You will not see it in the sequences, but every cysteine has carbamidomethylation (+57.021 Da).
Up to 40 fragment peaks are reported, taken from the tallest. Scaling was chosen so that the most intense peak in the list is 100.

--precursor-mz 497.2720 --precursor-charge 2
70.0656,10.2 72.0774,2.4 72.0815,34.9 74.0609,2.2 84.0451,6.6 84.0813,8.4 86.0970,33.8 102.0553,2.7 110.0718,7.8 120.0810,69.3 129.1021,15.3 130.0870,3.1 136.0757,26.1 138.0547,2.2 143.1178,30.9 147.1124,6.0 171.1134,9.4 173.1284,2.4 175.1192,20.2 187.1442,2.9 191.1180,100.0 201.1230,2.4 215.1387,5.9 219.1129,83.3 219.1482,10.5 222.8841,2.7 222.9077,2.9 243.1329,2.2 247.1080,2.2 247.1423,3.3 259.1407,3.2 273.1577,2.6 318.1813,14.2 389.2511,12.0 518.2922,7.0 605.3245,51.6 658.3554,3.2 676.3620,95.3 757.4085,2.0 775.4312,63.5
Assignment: AFVASELTR [99%]
Mods: none; Elemental formula: C44H72N12O14; Calculated mass: 992.5291 Da; Explained intensity: 87%; Bond coverage: 6 of 8; Source protein: Sulfate adenylyltransferase (MET3, A0A2J8BT29); Residues: 461-469
Ion assignments: imm V 72.0815; imm T 74.0609; imm E-H2O 84.0451; imm L/I 86.0970; imm E 102.0553; imm F 120.0810; VA-CO internal 143.1178; VA internal 171.1134; y1 175.1192; LT-CO internal 187.1442; a2 191.1180; LT internal 215.1387; b2 219.1129; FV-CO internal 219.1482; EL internal 243.1329; FV internal 247.1423; y2-NH3 259.1407; b3 318.1813; y3 389.2511; y4 518.2922; y5 605.3245; y6-H2O 658.3554; y6 676.3620; y7 775.4312

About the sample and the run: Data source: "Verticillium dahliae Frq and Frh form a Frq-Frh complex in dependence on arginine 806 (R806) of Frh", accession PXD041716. The sample derives from Verticillium dahliae JR2. Conditions of this sample: strain: JR2; material: mycelium; medium: simulated xylem medium; time: 2 days; extract: GFP pull-down eluate. Digestion was done with trypsin. Instrument | Q Exactive HF. Where isotope peaks gave a fragment's charge, it was converted to its singly charged m/z.